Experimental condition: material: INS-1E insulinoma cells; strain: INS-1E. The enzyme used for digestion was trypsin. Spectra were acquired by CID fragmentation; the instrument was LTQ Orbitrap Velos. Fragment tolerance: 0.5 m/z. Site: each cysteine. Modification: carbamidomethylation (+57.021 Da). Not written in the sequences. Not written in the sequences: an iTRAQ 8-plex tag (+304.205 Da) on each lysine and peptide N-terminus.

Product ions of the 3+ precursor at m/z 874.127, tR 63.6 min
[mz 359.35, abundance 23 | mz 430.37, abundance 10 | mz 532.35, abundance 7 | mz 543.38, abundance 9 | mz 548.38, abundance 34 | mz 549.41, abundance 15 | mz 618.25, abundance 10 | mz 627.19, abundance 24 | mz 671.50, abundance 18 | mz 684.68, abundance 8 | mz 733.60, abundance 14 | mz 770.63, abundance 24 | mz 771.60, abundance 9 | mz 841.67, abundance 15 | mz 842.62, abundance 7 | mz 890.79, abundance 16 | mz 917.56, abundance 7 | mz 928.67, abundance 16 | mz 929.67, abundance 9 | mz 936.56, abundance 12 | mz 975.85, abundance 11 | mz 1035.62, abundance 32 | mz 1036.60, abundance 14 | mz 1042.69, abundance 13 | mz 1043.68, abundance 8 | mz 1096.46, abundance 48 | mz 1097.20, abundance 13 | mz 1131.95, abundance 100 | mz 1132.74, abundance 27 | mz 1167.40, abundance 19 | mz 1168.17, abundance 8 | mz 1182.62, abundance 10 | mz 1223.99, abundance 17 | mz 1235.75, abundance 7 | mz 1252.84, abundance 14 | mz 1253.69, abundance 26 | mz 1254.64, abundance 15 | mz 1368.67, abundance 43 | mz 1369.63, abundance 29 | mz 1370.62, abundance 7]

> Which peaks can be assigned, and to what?
359.35 y3, 430.37 y4, 532.35 b2, 543.38 y5, 627.19 y12 2+, 671.50 y6, 684.68 y13 2+, 733.60 b10 2+, 770.63 y7, 771.60 y7 13C, 841.67 y8, 842.62 y8 13C, 890.79 b13 2+, 928.67 y9, 929.67 y9 13C, 936.56 b5, 975.85 b15 2+, 1035.62 b6, 1036.60 b6 13C, 1042.69 y10, 1043.68 y10 13C, 1096.46 b17 2+, 1131.95 b18 2+, 1167.40 b19 2+, 1182.62 b7, 1223.99 b20 2+, 1235.75 b8-H2O, 1252.84 y12, 1253.69 b8, 1254.64 b8 13C, 1368.67 b9, 1369.63 b9 13C

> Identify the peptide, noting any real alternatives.
QVCEDVFADPLNSAVQLAALR (prob. 99%)

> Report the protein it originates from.
Armadillo repeat-containing protein 10 (Armc10, B1WBW4, Rattus norvegicus), residues 144 to 164.

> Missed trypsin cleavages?
No, none.

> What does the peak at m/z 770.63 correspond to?
m/z 770.63 is identified as y7, representing the last 7 residues (VQLAALR), charge 1+.